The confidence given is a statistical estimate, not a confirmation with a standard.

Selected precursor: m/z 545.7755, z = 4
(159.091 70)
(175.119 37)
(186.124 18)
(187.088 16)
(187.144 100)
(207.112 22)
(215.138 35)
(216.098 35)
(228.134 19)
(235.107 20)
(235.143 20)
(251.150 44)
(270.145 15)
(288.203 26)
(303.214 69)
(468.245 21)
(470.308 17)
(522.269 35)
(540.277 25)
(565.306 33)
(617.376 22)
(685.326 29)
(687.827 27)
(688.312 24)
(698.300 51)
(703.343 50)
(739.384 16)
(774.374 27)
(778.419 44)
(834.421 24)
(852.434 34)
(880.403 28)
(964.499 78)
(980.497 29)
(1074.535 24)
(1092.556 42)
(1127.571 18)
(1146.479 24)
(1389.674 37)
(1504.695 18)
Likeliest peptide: HLTSTYATNVQWNVFDKR (confidence 0.99)
Mods: none; Elemental formula: C98H146N28O29; Monoisotopic mass: 2179.0811 Da; Error: -3.7 ppm; Bond coverage: 10 of 17; Protein: TonB-dependent Receptor Plug Domain (SAMN05444388_10978, A0A1M5S0F2); Residues: 546-563; Species: Flavobacterium johnsoniae; Neutral mass: 2179.073 Da
Explained peaks:
(159.091 70) imm(W)
(175.119 37) y1
(186.124 18) none
(187.088 16) none
(187.144 100) internal-LT-CO
(207.112 22) internal-YA-CO
(215.138 35) internal-LT
(216.098 35) internal-TN
(228.134 19) internal-VQ
(235.107 20) internal-YA
(235.143 20) none
(251.150 44) b2
(270.145 15) none
(288.203 26) none
(303.214 69) y2
(468.245 21) none
(470.308 17) none
(522.269 35) b5-H2O
(540.277 25) b5
(565.306 33) y4
(617.376 22) none
(685.326 29) b6-H2O
(687.827 27) none
(688.312 24) none
(698.300 51) none
(703.343 50) b6
(739.384 16) y12²⁺
(774.374 27) b7
(778.419 44) y6
(834.421 24) none
(852.434 34) none
(880.403 28) none
(964.499 78) y7
(980.497 29) none
(1074.535 24) none
(1092.556 42) y8
(1127.571 18) none
(1146.479 24) none
(1389.674 37) none
(1504.695 18) none

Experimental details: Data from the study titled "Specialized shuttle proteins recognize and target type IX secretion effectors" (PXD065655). Origin (species): Flavobacterium johnsoniae. Protein cleavage by trypsin. The spectra were recorded on Q Exactive Plus. Charge deconvolution was applied to those fragments whose charge was readable.